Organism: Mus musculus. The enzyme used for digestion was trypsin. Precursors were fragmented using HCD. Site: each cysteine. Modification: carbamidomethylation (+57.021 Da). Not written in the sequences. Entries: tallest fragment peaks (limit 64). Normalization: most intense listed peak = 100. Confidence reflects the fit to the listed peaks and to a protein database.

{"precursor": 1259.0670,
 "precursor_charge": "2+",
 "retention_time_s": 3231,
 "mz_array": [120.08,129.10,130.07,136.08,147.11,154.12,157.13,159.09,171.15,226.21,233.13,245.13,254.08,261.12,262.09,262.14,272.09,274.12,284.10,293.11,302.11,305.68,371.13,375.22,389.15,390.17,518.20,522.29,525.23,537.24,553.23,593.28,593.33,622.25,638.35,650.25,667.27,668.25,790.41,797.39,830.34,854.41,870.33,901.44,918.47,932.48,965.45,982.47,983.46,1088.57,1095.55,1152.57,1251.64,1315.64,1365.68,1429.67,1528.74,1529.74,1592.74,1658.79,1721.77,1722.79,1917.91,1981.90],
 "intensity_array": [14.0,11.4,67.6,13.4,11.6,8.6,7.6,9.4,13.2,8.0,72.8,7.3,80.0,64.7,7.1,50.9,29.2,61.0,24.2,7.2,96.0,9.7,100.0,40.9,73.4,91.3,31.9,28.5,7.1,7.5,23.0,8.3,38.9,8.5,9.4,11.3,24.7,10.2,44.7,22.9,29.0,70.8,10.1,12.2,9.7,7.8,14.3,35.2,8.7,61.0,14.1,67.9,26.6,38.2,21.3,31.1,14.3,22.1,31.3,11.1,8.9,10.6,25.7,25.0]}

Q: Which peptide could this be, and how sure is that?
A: DWSFPYEYNYGLQGGM[Oxidation]AFLDK (prob. 90%)

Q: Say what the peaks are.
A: y1 147.11, y2 262.14, y3 375.22, y4 522.29, y5 593.33, y7 797.39, y8 854.41, y9 982.47, y10 1095.55, y11 1152.57, y12 1315.64, y13 1429.67, y14 1592.74, y15 1721.77, y17 1981.90, b2 302.11, b3 389.15, y1-H2O 129.10, y8-CH4SO 790.41, y9-CH4SO 918.47, y9-NH3 965.45, y11-CH4SO 1088.57, y12-CH4SO 1251.64, y13-CH4SO 1365.68, y14-CH4SO 1528.74, y17-CH4SO 1917.91, b2-H2O 284.10, b3-H2O 371.13, b4-H2O 518.20, a2 274.12, PY-CO internal 233.13, FP internal 245.13, PY internal 261.12, GGM[Oxidation] internal 262.09, YE internal 293.11, PYE internal 390.17, FPYE internal 537.24, PYEY internal 553.23, PYEYN internal 667.27, PYEYNY internal 830.34, immonium F 120.08, immonium Y 136.08, immonium W 159.09, y14-CH4SO+i 1529.74, y15+i 1722.79

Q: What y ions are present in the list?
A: y1, y2, y3, y4, y5, y7, y8, y9, y10, y11, y12, y13, y14, y15 and y17.